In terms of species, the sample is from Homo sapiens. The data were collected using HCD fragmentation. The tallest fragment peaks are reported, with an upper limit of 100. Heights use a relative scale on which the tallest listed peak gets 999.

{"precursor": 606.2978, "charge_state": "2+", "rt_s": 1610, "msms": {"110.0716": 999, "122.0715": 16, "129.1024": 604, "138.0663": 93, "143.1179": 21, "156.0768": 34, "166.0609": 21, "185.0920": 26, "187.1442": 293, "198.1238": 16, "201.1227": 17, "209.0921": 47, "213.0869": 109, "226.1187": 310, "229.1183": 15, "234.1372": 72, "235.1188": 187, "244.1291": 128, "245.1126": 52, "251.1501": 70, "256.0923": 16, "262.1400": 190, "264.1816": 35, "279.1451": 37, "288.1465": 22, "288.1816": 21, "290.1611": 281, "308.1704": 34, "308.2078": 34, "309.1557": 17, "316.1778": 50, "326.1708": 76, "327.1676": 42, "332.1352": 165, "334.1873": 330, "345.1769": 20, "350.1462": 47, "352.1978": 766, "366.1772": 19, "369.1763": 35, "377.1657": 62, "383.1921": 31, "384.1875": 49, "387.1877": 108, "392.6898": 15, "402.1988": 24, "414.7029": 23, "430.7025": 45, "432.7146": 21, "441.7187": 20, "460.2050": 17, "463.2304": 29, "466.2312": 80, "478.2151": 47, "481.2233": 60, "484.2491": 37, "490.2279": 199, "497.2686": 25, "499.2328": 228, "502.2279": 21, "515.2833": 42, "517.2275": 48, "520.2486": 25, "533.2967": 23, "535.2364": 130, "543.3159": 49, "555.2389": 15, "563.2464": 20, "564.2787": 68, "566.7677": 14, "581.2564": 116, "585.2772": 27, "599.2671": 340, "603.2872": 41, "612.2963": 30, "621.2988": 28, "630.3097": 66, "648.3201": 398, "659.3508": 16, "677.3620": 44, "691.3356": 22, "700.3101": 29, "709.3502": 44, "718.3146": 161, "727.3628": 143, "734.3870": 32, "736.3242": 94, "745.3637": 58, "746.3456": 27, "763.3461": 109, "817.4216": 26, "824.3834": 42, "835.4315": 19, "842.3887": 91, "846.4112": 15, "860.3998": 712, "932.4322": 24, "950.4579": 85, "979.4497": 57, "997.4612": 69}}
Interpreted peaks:
mz,ion
262.1400,y2 +KD
377.1657,y3 +D
478.2151,y4 +T
535.2364,y5 +G
648.3201,y6 +L
763.3461,y7 +D
860.3998,y8 +P
430.7025,y8^2
997.4612,y9 +H
499.2328,y9^2
352.1978,b3 +TLH
564.2787,b5 +PD
677.3620,b6 +L
734.3870,b7 +G
835.4315,b8 +T
950.4579,b9 +D
244.1291,y2-H2O
245.1126,y2-NH3
460.2050,y4-H2O
517.2275,y5-H2O
630.3097,y6-H2O
842.3887,y8-H2O
979.4497,y9-H2O
490.2279,y9-H2O^2
334.1873,b3-H2O
659.3508,b6-H2O
817.4216,b8-H2O
187.1442,a2
185.0920,PD-CO internal
201.1227,DL-CO internal
213.0869,PD internal
229.1183,DL internal
235.1188,HP internal
251.1501,LH internal
326.1708,PDL internal
327.1676,TDK-H2O internal
345.1769,TDK internal
350.1462,HPD internal
383.1921,PDLG internal
387.1877,DLGT internal
402.1988,GTDK internal
463.2304,LHPD internal
599.2671,PDLGTD internal
110.0716,imm(H)
Best hit: TLHPDLGTDKD
P(correct): 99%
Mods: none | Explained intensity: 65% | Backbone bonds with an ion: 8 of 10 | Source protein: L-lactate dehydrogenase A chain (LDHA, P00338)